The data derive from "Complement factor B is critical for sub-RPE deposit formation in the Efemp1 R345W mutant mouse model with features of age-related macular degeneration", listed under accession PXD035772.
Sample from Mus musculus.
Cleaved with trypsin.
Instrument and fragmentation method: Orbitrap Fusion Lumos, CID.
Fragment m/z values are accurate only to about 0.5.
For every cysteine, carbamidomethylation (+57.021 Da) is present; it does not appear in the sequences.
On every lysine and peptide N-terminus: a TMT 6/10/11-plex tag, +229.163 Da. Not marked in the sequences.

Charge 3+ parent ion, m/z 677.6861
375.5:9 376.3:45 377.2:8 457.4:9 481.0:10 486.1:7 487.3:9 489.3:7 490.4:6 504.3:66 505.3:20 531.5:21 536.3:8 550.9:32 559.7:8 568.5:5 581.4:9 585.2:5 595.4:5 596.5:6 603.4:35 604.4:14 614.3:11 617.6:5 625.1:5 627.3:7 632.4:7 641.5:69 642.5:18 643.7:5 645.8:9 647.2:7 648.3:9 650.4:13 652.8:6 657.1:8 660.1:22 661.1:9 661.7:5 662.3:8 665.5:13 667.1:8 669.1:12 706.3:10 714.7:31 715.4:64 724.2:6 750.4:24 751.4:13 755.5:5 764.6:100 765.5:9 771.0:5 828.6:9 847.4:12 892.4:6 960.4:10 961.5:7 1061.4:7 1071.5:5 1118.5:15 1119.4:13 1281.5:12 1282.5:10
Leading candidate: DDGNSEITGYFVQK - almost certain
Calculated monoisotopic mass: 2030.0362 Da | Source protein: Myosin-binding protein C, fast-type (Mybpc2, Q5XKE0) | Location: 953-966 | Species: Mus musculus | Precursor neutral mass: 2030.036 Da | Stretches of unproven order: D1-E6
Annotation: y_1 376.3, y_2 504.3, y_3 603.4, y_4 750.4, y_5^2 457.4, y_7 1071.5, y_7^2 536.3, b_6 847.4, b_7 960.4, b_7^2 481.0, b_8 1061.4, b_8^2 531.5, b_9 1118.5, b_9^2 559.7, b_10 1281.5, b_10^2 641.5, b_11^2 714.7, b_12^2 764.6, b_13^2 828.6, y_2-NH3 487.3, b_4-NH3 614.3, b_9-H2O^2 550.9, b_10-H2O^2 632.4, b_12-H2O^2 755.5, a_3 489.3, y_1 iso1 377.2, y_2 iso1 505.3, y_3 iso1 604.4, y_4 iso1 751.4, b_7 iso1 961.5, b_9 iso1 1119.4, b_10 iso1 1282.5